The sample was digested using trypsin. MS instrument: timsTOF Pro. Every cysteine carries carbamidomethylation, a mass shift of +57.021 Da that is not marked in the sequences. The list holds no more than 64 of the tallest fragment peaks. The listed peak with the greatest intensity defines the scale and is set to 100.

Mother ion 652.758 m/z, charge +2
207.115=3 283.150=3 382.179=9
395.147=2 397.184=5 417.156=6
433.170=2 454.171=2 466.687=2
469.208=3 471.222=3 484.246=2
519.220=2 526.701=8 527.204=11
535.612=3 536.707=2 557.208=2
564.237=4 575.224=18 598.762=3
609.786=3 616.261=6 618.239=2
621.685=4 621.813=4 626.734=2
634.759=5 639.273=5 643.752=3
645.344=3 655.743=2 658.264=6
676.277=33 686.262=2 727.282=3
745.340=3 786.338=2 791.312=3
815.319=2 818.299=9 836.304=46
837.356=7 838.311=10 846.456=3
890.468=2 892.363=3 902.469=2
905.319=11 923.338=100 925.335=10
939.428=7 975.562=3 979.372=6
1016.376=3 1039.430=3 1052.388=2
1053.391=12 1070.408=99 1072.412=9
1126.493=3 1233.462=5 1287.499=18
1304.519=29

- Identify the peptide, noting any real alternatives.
  AYFSCTSAHTC, very strong

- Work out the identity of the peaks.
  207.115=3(a_2) 283.150=3(none) 382.179=9(b_3)
395.147=2(none) 397.184=5(internal TSAH) 417.156=6(y_3)
433.170=2(none) 454.171=2(none) 466.687=2(none)
469.208=3(b_4) 471.222=3(none) 484.246=2(none)
519.220=2(none) 526.701=8(y_9-H2O++) 527.204=11(none)
535.612=3(none) 536.707=2(none) 557.208=2(y_5-H2O)
564.237=4(none) 575.224=18(y_5) 598.762=3(none)
609.786=3(none) 616.261=6(none) 618.239=2(none)
621.685=4(none) 621.813=4(none) 626.734=2(none)
634.759=5(none) 639.273=5(none) 643.752=3(parent-H2O++)
645.344=3(none) 655.743=2(none) 658.264=6(y_6-H2O)
676.277=33(y_6) 686.262=2(none) 727.282=3(none)
745.340=3(none) 786.338=2(none) 791.312=3(none)
815.319=2(none) 818.299=9(y_7-H2O) 836.304=46(y_7)
837.356=7(none) 838.311=10(none) 846.456=3(none)
890.468=2(none) 892.363=3(none) 902.469=2(none)
905.319=11(y_8-H2O) 923.338=100(y_8) 925.335=10(none)
939.428=7(none) 975.562=3(none) 979.372=6(none)
1016.376=3(none) 1039.430=3(none) 1052.388=2(y_9-H2O)
1053.391=12(none) 1070.408=99(y_9) 1072.412=9(none)
1126.493=3(none) 1233.462=5(y_10) 1287.499=18(none)
1304.519=29(none)

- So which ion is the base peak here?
  The peak at m/z 923.338 is assigned to y_8, which represents the last 8 residues (SCTSAHTC), charge 1+.

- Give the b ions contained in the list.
  b3 and b4.

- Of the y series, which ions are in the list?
  y3, y5, y6, y7, y8, y9 and y10.